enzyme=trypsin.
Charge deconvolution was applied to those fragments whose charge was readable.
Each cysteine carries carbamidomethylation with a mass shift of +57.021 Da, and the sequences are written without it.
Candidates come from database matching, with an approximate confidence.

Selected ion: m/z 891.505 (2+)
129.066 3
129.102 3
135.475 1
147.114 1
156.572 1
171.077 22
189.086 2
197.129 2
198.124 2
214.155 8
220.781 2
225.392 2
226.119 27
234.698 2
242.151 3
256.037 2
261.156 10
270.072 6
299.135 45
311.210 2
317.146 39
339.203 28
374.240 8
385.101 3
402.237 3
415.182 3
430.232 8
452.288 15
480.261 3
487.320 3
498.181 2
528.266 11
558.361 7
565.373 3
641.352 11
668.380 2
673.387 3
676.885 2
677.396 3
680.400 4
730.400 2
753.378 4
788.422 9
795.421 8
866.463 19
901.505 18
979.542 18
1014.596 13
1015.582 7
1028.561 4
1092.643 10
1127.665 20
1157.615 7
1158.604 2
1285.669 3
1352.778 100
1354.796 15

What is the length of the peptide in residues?
The peptide has 16 residues.

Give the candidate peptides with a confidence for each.
STQIPQIILDDAIINK - 0.99

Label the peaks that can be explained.
m/z 129.10: y_1-H2O+
m/z 147.11: y_1+
m/z 171.08: b_2-H2O+
m/z 189.09: b_2+
m/z 198.12: internal PQ-CO
m/z 214.16: internal QI-CO
m/z 226.12: internal PQ
m/z 242.15: internal QI
m/z 261.16: y_2+
m/z 299.14: b_3-H2O+
m/z 317.15: b_3+
m/z 339.20: internal QIP
m/z 374.24: y_3+
m/z 402.24: a_4+
m/z 415.18: internal LDDA
m/z 430.23: b_4+
m/z 452.29: internal IPQI
m/z 487.32: y_4+
m/z 558.36: y_5+
m/z 565.37: internal PQIIL
m/z 668.38: y_12-NH3++
m/z 673.39: y_6+
m/z 676.89: y_12++
m/z 680.40: internal PQIILD
m/z 788.42: y_7+
m/z 901.51: y_8+
m/z 1014.60: y_9+
m/z 1127.67: y_10+
m/z 1352.78: y_12+

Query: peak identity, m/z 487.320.
The m/z 487.320 peak is y_4+, meaning the last 4 residues (IINK), charge 1+.